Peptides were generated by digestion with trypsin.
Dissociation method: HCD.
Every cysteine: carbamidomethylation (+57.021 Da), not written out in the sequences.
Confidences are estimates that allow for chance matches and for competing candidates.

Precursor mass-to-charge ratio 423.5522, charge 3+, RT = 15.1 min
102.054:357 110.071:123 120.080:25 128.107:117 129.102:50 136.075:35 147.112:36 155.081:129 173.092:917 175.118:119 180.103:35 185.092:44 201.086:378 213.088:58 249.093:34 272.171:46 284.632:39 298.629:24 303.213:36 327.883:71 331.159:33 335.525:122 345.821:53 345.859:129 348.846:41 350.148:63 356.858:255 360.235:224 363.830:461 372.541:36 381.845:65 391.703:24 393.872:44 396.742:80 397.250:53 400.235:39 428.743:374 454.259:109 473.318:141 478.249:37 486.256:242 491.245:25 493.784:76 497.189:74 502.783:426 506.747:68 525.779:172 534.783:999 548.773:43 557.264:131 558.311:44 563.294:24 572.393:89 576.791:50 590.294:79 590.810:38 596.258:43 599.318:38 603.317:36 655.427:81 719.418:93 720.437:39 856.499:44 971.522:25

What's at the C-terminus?
R, that is, arginine.

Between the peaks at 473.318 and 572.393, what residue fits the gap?
Gap of 99.075 observed, consistent with residue mass 99.068 for valine (V).

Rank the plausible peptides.
AEPDHM[Oxidation]VLGKR
How sure: 99%

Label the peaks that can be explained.
175.12 -> y1, 303.21 -> y2, 360.24 -> y3, 473.32 -> y4, 572.39 -> y5, 719.42 -> y6, 428.74 -> y7++, 486.26 -> y8++, 534.78 -> y9++, 356.86 -> y9+++, 201.09 -> b2, 655.43 -> y6-CH4SO, 396.74 -> y7-CH4SO++, 454.26 -> y8-CH4SO++, 502.78 -> y9-CH4SO++, 525.78 -> y9-H2O++, 590.29 -> y10-H2O++, 173.09 -> a2, 185.09 -> int PD-CO, 213.09 -> int PD, 350.15 -> int PDH, 102.05 -> imm(E), 110.07 -> imm(H)